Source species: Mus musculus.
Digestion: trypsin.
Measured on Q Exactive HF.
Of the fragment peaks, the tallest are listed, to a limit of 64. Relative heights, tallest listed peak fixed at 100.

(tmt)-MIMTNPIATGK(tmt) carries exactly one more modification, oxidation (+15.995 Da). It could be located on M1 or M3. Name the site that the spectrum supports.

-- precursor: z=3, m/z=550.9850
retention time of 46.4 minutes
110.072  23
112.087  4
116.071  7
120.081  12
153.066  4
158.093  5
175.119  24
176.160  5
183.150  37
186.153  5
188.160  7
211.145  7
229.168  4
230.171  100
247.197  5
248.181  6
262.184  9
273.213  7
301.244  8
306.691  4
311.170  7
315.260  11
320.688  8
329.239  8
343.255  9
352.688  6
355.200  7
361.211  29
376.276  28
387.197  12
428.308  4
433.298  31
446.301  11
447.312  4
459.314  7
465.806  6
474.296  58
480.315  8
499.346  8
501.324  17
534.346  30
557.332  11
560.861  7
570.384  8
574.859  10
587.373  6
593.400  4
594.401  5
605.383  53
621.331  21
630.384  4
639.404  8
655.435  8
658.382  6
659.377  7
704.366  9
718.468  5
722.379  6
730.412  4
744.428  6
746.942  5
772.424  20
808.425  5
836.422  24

The modification is assigned to M3: (tmt)-MIM(ox)TNPIATGK(tmt). ion(s): b1+ at 361.211 and b2+ at 474.296 | fits: M3 | does not fit: M1.

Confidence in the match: 0.99
Labelled peaks:
  230.171 tag ion
  474.296 b2+
  605.383 y4+
  433.298 y2+
  534.346 y3+
  361.211 b1+
  376.276 y1+
  836.422 b5+
  621.331 b3+
  772.424 b5-CH4SO+
  557.332 b3-CH4SO+
  446.301 a2+
  704.366 b4-H2O+
  658.382 b4-CH4SO+
  722.379 b4+
  587.373 y4-H2O+
  718.468 y5+
  808.425 a5+